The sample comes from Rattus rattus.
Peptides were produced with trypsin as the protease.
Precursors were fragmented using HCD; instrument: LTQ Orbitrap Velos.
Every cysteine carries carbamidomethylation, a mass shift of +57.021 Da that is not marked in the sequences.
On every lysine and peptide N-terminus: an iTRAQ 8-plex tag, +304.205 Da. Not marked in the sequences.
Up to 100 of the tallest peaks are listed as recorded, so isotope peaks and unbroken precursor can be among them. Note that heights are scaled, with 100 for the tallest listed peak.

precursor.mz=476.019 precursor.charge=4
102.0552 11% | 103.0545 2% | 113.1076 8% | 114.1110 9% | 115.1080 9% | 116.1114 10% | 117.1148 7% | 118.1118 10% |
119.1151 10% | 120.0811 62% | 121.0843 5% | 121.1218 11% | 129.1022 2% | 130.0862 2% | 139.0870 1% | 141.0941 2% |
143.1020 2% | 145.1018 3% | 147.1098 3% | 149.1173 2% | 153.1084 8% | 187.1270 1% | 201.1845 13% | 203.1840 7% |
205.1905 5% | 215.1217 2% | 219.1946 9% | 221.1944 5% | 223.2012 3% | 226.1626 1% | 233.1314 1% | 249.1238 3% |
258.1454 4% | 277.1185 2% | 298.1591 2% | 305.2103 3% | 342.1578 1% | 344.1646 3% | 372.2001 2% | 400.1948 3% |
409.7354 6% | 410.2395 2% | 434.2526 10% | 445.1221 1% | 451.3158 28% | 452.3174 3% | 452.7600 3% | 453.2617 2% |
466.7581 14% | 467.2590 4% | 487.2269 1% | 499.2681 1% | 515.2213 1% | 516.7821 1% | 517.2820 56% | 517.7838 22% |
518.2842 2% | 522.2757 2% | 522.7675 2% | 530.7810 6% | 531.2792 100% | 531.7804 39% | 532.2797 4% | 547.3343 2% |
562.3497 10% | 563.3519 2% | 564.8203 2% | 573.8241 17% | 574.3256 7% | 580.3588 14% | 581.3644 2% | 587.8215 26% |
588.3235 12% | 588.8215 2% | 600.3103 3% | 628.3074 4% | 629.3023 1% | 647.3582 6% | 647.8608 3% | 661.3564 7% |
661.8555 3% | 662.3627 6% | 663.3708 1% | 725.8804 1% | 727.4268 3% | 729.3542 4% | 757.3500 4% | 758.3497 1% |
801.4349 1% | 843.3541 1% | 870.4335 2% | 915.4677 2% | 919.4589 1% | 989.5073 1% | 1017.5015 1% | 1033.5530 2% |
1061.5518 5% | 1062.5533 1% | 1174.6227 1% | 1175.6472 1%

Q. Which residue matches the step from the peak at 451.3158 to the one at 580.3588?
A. That is a gap of 129.0430, so it matches glutamate (E) (residue mass 129.0426).

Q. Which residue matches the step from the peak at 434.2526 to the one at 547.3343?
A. The residue matching the gap of 113.0817 is leucine or isoleucine (L/I), residue mass 113.0841.

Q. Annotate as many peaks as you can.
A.
451.3158	y1
226.1626	y1++
580.3588	y2
727.4268	y3
434.2526	b1
547.3343	b2
409.7354	b4++
466.7581	b5++
1061.5518	b6
531.2792	b6++
1174.6227	b7
587.8215	b7++
661.3564	b8++
725.8804	b9++
562.3497	y2-H2O
801.4349	b4-NH3
522.2757	b6-H2O++
522.7675	b6-NH3++
1033.5530	a6
249.1238	int. FE-CO
277.1185	int. FE
400.1948	int. RNE
499.2681	int. LDRN
515.2213	int. DRNE
102.0552	imm. E
305.2103	intact tag
113.1076	tag reporter
114.1110	tag reporter
115.1080	tag reporter
116.1114	tag reporter
117.1148	tag reporter
118.1118	tag reporter
119.1151	tag reporter
121.1218	tag reporter
410.2395	b4++ 13C
452.3174	y1 13C
467.2590	b5++ 13C
531.7804	b6++ 13C
532.2797	b6++ 13C2
563.3519	y2-H2O 13C
581.3644	y2 13C
588.3235	b7++ 13C
588.8215	b7++ 13C2
661.8555	b8++ 13C
1062.5533	b6 13C

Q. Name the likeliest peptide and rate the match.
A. ELDRNELFEK
Confidence: 0.99
Competing matches: n/a